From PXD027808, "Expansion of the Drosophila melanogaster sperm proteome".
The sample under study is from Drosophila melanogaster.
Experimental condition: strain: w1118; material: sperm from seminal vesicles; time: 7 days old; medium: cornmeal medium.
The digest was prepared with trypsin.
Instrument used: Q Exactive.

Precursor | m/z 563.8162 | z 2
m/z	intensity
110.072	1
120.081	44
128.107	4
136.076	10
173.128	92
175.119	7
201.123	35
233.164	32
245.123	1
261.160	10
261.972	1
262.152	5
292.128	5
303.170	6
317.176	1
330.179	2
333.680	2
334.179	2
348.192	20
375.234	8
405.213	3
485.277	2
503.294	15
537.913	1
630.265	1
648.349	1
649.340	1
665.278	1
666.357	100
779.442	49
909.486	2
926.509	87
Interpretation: SIFIYQLSR - secure
PTMs: none
Monoisotopic mass: 1125.6182 Da
Mass error: -0.4 ppm
Share of listed intensity explained: 96%
Bonds covered: 7 of 8
Protein: AT05261p (CG31652, Q58CJ1)
Location: 488-496
Organism: Drosophila melanogaster
Neutral mass: 1125.618 Da
Order not fixed by the main ion series: S1-I2
What each peak is: 175.119 y1+, 262.152 y2+, 375.234 y3+, 503.294 y4+, 666.357 y5+, 333.680 y5++, 779.442 y6+, 926.509 y7+, 201.123 b2+, 348.192 b3+, 245.123 y2-NH3+, 648.349 y5-H2O+, 909.486 y7-NH3+, 330.179 b3-H2O+, 173.128 a2+, 233.164 internal IF-CO, 261.160 internal IF, 292.128 internal YQ, 405.213 internal IYQ, 120.081 imm. F, 136.076 imm. Y